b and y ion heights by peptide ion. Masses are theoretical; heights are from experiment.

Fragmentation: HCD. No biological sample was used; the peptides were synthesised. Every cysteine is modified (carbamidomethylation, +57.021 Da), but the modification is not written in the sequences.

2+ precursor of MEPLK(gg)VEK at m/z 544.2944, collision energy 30
147.113 / 5 y(1)
261.090 / 28 b(2)
276.155 / 2 y(2)
375.224 / 4 y(3)
414.253 / 100 y(6)^2+
617.362 / 14 y(4)
730.446 / 9 y(5)
827.499 / 89 y(6)
956.541 / 5 y(7)

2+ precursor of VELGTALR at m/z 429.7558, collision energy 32
175.119 / 10 y(1)
229.118 / 43 b(2)
288.203 / 3 y(2)
359.240 / 6 y(3)
460.288 / 7 y(4)
517.309 / 53 y(5)
630.393 / 100 y(6)
759.436 / 28 y(7)

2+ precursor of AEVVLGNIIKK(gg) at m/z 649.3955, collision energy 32
201.087 / 78 b(2)
261.156 / 20 y(1)
300.155 / 99 b(3)
389.251 / 57 y(2)
399.224 / 33 b(4)
450.287 / 4 y(7)^2+
499.821 / 1 y(8)^2+
502.335 / 31 y(3)
512.308 / 7 b(5)
549.356 / 2 y(9)^2+
569.329 / 2 b(6)
615.419 / 9 y(4)
683.372 / 3 b(7)
729.462 / 20 y(5)
786.483 / 100 y(6)
796.456 / 5 b(8)
899.567 / 86 y(7)
909.540 / 1 b(9)
998.636 / 41 y(8)
1097.704 / 10 y(9)

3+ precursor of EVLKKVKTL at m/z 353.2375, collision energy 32
132.102 / 75 y(1)
229.118 / 12 b(2)
233.150 / 51 y(2)
294.708 / 6 y(5)^2+
358.755 / 60 y(6)^2+
361.245 / 74 y(3)
413.281 / 23 b(7)^2+
415.297 / 45 y(7)^2+
460.313 / 36 y(4)
463.805 / 64 b(8)^2+
470.297 / 11 b(4)
588.408 / 100 y(5)
697.461 / 4 b(6)
716.503 / 41 y(6)
825.556 / 4 b(7)
829.587 / 3 y(7)

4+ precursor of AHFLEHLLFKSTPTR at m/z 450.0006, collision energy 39
175.119 / 38 y(1)
187.113 / 21 y(3)^2+
209.103 / 68 b(2)
237.637 / 1 y(4)^2+
276.167 / 30 y(2)
345.201 / 5 y(6)^2+
356.172 / 28 b(3)
368.182 / 32 b(6)^2+
373.219 / 100 y(3)
418.735 / 2 y(7)^2+
424.724 / 10 b(7)^2+
469.256 / 7 b(4)
474.267 / 17 y(4)
475.277 / 6 y(8)^2+
481.266 / 3 b(8)^2+
561.299 / 42 y(5)
598.298 / 17 b(5)
600.348 / 1 y(10)^2+
689.394 / 11 y(6)
735.357 / 11 b(6)
836.462 / 8 y(7)
848.441 / 3 b(7)
949.547 / 6 y(8)
961.525 / 1 b(8)
1062.631 / 3 y(9)

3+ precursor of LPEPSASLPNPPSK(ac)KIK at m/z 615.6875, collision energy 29
147.113 / 18 y(1)
211.144 / 16 b(2)
260.197 / 2 y(2)
340.187 / 19 b(3)
371.745 / 3 y(6)^2+
420.271 / 90 y(7)^2+
477.293 / 3 y(8)^2+
525.819 / 45 y(9)^2+
582.361 / 7 y(10)^2+
595.309 / 9 b(6)
625.877 / 2 y(11)^2+
645.429 / 3 y(5)
661.396 / 3 y(12)^2+
682.341 / 27 b(7)
704.912 / 7 y(13)^2+
742.482 / 44 y(6)
753.438 / 83 y(14)^2+
795.425 / 50 b(8)
817.959 / 11 y(15)^2+
839.535 / 100 y(7)
953.578 / 14 y(8)
1006.520 / 25 b(10)
1050.631 / 37 y(9)

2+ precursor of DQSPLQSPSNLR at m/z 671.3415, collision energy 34
175.119 / 63 y(1)
244.093 / 84 b(2)
288.203 / 12 y(2)
331.125 / 25 b(3)
402.246 / 2 y(3)
489.278 / 4 y(4)
506.283 / 35 y(9)^2+
549.799 / 11 y(10)^2+
586.331 / 63 y(5)
673.363 / 100 y(6)
801.421 / 63 y(7)
914.505 / 23 y(8)
1011.558 / 83 y(9)
1098.590 / 31 y(10)

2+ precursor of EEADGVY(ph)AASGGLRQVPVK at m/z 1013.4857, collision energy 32
147.113 / 16 y(1)
246.181 / 5 y(2)
259.092 / 6 b(2)
330.130 / 4 b(3)
343.234 / 100 y(3)
442.302 / 6 y(4)
445.157 / 3 b(4)
502.178 / 6 b(5)
570.361 / 2 y(5)
591.851 / 2 y(12)^2+
601.246 / 7 b(6)
713.366 / 15 y(13)^2+
726.462 / 10 y(6)
762.900 / 7 y(14)^2+
791.411 / 79 y(15)^2+
792.838 / 2 b(15)^2+
839.546 / 4 y(7)
842.372 / 3 b(16)^2+
844.276 / 4 b(7)
848.925 / 18 y(16)^2+
884.443 / 30 y(17)^2+
896.568 / 8 y(8)
915.313 / 4 b(8)
948.964 / 4 y(18)^2+
953.589 / 22 y(9)
986.350 / 4 b(9)
1040.621 / 37 y(10)
1111.658 / 28 y(11)
1182.695 / 35 y(12)
1425.725 / 26 y(13)
1581.815 / 4 y(15)
1584.669 / 2 b(15)
1683.737 / 7 b(16)